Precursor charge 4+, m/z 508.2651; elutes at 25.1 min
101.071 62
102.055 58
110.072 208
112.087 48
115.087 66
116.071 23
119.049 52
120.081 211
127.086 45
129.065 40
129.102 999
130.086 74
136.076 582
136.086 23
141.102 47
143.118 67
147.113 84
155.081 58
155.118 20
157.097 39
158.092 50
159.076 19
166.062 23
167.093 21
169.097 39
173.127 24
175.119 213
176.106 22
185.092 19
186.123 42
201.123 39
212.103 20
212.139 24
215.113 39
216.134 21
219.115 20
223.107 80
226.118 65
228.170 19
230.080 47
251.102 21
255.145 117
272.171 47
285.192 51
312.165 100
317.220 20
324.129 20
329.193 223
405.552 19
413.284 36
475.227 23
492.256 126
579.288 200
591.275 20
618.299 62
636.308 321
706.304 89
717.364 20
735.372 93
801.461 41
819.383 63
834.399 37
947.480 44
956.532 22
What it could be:
#1 KGVKIDKTDYM(+15.99)VGSYGPR [0.99]
Error: +0.5 ppm | Bond coverage: 10 of 17
Fragment matches: 112.09 immonium R-NH3; 127.09 internal GP-CO; 129.10 internal GV-CO; 136.08 immonium Y; 155.08 internal GP; 157.10 internal GV; 158.09 y1-NH3; 169.10 b2-NH3; 175.12 y1; 186.12 b2; 223.11 internal SY-CO; 228.17 internal VK; 251.10 internal SY; 255.15 y2-NH3; 272.17 y2; 285.19 b3; 312.17 y3-NH3; 329.19 y3; 413.28 b4; 475.23 y4-NH3; 492.26 y4; 579.29 y5; 618.30 y6-H2O; 636.31 y6; 717.36 y7-H2O; 735.37 y7

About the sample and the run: The sample material stems from Homo sapiens. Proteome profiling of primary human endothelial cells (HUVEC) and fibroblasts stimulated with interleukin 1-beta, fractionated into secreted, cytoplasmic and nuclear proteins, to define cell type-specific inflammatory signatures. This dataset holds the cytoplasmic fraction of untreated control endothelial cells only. The sample: strain: HUVEC (primary human umbilical vein endothelial cells); material: endothelial cells; extract: cytoplasmic protein fraction; treatment: untreated control; method: Q Exactive, data-dependent acquisition, label-free. Protease for the digest: trypsin. For these spectra the fragmentation method was HCD.